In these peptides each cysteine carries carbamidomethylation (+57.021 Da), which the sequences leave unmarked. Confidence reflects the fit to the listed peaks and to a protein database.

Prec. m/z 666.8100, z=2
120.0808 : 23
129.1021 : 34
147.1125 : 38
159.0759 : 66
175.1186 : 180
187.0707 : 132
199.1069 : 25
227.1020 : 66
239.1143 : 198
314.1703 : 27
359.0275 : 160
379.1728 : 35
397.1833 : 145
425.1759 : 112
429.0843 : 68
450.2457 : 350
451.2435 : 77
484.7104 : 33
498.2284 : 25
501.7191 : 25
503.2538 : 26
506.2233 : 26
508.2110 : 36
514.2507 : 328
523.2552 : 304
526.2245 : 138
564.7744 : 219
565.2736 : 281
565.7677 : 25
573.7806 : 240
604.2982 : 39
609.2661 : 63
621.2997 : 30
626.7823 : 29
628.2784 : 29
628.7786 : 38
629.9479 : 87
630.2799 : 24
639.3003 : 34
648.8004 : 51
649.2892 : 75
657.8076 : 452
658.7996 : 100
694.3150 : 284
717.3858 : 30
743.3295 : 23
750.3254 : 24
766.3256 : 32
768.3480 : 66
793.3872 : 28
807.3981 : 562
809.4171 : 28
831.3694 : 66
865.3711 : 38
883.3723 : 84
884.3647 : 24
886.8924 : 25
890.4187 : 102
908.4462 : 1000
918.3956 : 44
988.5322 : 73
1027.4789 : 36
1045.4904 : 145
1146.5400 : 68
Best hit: GQ[+0.9840]THTLEDFQR
How sure: high
Mass error: -3.9 ppm | Share of listed intensity explained: 77% | Backbone bonds with an ion: 8 of 10 | From protein: 3-hydroxyacyl-CoA dehydrogenase type-2 (HSD17B10, Q99714) | Protein positions: 106-116 | Species: Homo sapiens | Precursor neutral mass: 1331.605 Da | Stretches of unproven order: G1-Q2, F9-Q10
Fragment assignments:
- y1, 175.12
- y3, 450.25
- y4, 565.27
- y5, 694.32
- y6, 807.40
- y7, 908.45
- y8, 1045.49
- y8^2, 523.26
- y9, 1146.54
- y9^2, 573.78
- b2, 187.07
- b4, 425.18
- b5, 526.22
- b6, 639.30
- b7, 768.35
- b8, 883.37
- y8-H2O, 1027.48
- y8-H2O^2, 514.25
- y9-H2O^2, 564.77
- b5-H2O, 508.21
- b6-H2O, 621.30
- b8-H2O, 865.37
- a2, 159.08
- a4, 397.18
- a5, 498.23
- precursor-H2O^2, 657.81
- TH internal, 239.11
- immonium F, 120.08

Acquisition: Biological source: Homo sapiens. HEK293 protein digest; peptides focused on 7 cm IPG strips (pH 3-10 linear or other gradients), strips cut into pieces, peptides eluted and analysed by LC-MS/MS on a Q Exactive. Experimental condition: run type: fraction series; strain: HEK293; material: cells; fraction: 13. Peptides were generated by digestion with trypsin. Peptide fragmentation: HCD.